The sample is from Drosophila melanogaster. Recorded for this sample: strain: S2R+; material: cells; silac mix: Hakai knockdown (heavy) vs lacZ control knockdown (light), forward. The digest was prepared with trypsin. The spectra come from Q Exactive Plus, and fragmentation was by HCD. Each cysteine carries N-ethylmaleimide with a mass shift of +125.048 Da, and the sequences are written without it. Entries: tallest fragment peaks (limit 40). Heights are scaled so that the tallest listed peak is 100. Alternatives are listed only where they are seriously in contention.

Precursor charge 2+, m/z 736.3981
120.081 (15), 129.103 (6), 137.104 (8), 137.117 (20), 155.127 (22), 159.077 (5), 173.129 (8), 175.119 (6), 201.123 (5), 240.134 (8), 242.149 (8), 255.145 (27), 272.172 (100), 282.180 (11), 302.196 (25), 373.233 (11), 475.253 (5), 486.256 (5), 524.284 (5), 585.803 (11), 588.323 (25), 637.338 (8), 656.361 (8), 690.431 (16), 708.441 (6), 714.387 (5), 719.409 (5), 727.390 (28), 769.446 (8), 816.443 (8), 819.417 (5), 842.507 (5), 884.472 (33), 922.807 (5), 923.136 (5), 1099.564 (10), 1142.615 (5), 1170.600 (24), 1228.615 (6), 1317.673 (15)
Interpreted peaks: imm F at 120.081; y1-H2O at 137.117; y1 at 155.127; internal TV-CO at 173.129; internal TV at 201.123; y2 at 302.196; y3 at 373.233; b9++ at 486.256; b11++ at 585.803; y5 at 588.323; b6 at 656.361; precursor-H2O++ at 727.390; b7 at 769.446; y7 at 816.443; b8 at 884.472; b10 at 1099.564; b11 at 1170.600; b12 at 1317.673
Rank 1: R(+10.01)TSTTVLDSQAFK(+8.01)
Confidence: confident, 99%
PTMs: a heavy SILAC label on R1 and a heavy SILAC label on K13 | Mass error: +1.3 ppm | Intensity explained: 52% | Bond coverage: 7 of 12 | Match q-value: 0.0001 | Precursor neutral mass: 1470.782 Da | Residues whose order the peaks leave open: R1-V6